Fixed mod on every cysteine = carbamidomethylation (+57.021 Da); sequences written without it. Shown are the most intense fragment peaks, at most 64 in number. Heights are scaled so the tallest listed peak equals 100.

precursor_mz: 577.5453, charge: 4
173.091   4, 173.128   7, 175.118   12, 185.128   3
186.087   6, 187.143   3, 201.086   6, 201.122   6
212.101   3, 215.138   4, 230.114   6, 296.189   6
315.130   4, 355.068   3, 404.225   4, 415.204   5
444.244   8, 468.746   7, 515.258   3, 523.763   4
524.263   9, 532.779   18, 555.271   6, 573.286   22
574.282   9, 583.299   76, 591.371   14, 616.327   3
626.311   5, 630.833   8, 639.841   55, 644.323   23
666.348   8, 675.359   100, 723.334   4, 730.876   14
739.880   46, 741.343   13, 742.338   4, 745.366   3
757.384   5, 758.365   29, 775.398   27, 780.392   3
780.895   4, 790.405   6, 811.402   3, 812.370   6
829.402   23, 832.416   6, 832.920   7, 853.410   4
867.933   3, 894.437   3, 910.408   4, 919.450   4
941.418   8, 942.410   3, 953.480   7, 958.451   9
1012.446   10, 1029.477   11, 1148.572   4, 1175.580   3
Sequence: KSDLEANAEALTQETDFLRR
Estimated confidence: 99%
Modifications: none | Backbone bonds with an ion: 14 of 19
Peak annotations: 173.09 = internal EA-CO; 175.12 = y1; 185.13 = internal AL; 186.09 = internal AN; 187.14 = internal LT-CO; 201.09 = internal EA; 212.10 = internal TQ-H2O; 215.14 = internal LT; 230.11 = internal TQ; 296.19 = y4++; 315.13 = internal EAN; 404.23 = y6++; 415.20 = b8++; 444.24 = b4; 468.75 = y7++; 523.76 = y18++++; 524.26 = y8-NH3++; 532.78 = y8++; 555.27 = b5-H2O; 573.29 = b5; 583.30 = y9++; 591.37 = y4; 616.33 = a6; 626.31 = b6-H2O; 630.83 = y10-H2O++; 639.84 = y10++; 644.32 = b6; 666.35 = y11-H2O++; 675.36 = y11++; 730.88 = y12-H2O++; 739.88 = y12++; 741.34 = b7-NH3; 758.37 = b7; 775.40 = y13++; 812.37 = b8-NH3; 829.40 = b8; 832.42 = y14++; 832.92 = y14++ 13C; 867.93 = y15++; 941.42 = b9-NH3; 958.45 = b9; 1012.45 = b10-NH3; 1029.48 = b10; 1148.57 = y9-NH3

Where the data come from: Fecal pellets bead-beaten in SDT buffer, FASP with trypsin digestion; 600 ng peptides on 75 cm C18 EASY-Spray column, 140-min gradient, Q Exactive HF data-dependent acquisition; spectral counting. Conditions of this sample: strain: C57BL/6J; material: feces; treatment: 20% casein protein diet. The protein sample was treated with trypsin for digestion. Acquisition details: instrument Q Exactive HF, fragmentation HCD.